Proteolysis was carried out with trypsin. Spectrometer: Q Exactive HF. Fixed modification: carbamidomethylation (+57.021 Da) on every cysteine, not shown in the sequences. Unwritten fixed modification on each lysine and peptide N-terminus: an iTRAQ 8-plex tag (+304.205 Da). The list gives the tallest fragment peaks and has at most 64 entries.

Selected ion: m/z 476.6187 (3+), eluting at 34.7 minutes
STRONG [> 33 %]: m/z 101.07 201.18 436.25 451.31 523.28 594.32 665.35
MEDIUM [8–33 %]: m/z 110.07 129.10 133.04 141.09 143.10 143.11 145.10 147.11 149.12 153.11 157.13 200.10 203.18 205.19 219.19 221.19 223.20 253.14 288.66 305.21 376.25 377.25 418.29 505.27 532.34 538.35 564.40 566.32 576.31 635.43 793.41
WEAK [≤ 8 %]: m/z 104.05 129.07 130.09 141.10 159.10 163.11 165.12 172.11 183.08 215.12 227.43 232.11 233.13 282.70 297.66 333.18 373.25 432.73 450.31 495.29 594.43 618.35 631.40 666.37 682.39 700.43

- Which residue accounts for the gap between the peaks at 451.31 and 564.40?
  The match is leucine or isoleucine (L/I): gap 113.09, residue mass 113.08.

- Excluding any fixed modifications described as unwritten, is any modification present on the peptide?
  No, none to report.

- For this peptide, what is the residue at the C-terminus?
  Lysine (K).

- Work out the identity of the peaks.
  [(101.07, "imm(Q)"), (104.05, "imm(M)"), (172.11, "int AQ-CO"), (200.10, "int AQ"), (282.70, "y2(2+)"), (305.21, "tag ion"), (436.25, "b1"), (451.31, "y1"), (495.29, "a2"), (505.27, "b2-H2O"), (523.28, "b2"), (564.40, "y2"), (566.32, "a3"), (576.31, "b3-H2O"), (594.32, "b3"), (635.43, "y3"), (665.35, "b4"), (793.41, "b5")]

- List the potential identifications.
  MSAAQALK [0.99]